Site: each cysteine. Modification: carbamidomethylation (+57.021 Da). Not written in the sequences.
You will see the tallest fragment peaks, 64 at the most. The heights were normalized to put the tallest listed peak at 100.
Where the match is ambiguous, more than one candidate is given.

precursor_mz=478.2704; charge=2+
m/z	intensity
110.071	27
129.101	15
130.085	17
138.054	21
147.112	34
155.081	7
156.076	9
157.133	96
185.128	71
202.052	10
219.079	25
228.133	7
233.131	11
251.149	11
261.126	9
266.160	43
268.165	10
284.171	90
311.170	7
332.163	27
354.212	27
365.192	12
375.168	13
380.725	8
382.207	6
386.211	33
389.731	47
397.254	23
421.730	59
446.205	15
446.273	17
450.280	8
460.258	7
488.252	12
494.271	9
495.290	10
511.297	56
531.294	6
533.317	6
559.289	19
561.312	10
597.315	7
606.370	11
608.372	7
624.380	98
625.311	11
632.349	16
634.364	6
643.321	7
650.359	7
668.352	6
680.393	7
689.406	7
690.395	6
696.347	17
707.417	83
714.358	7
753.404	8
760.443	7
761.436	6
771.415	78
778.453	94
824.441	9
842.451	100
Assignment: IAM[Oxidation]INIHK (confidence 99%)
Modifications: oxidation on M3
Molecular formula: C42H74N12O11S
Ions assigned:
imm(H): 110.071
y(1)-H2O: 129.101
y(1)-NH3: 130.085
y(1): 147.112
a(2): 157.133
b(2): 185.128
int(AM[Oxidation]): 219.079
int(IN): 228.133
int(M[Oxidation]I-CO): 233.131
int(IH): 251.149
int(M[Oxidation]I): 261.126
y(2)-H2O: 266.160
b(3)-CH4SO: 268.165
y(2): 284.171
b(3): 332.163
y(6)-CH4SO^2+: 354.212
int(NIH): 365.192
int(M[Oxidation]IN): 375.168
y(6)^2+: 386.211
y(7)-CH4SO^2+: 389.731
y(3): 397.254
y(7)^2+: 421.730
int(AM[Oxidation]IN): 446.205
p-CH4SO^2+: 446.273
int(M[Oxidation]INI): 488.252
y(4)-NH3: 494.271
b(5)-CH4SO: 495.290
y(4): 511.297
a(5): 531.294
b(5): 559.289
b(6)-CH4SO: 608.372
y(5): 624.380
y(6)-CH4SO: 707.417
y(6): 771.415
y(7)-CH4SO: 778.453
y(7): 842.451

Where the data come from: The sample was sourced from Flavobacterium johnsoniae UW101. Conditions of this sample: strain: UW101; material: soluble fraction; extract: SDS-PAGE gel bands, trypsin digest. The proteins had been digested by trypsin. The instrument used was Orbitrap Fusion Lumos.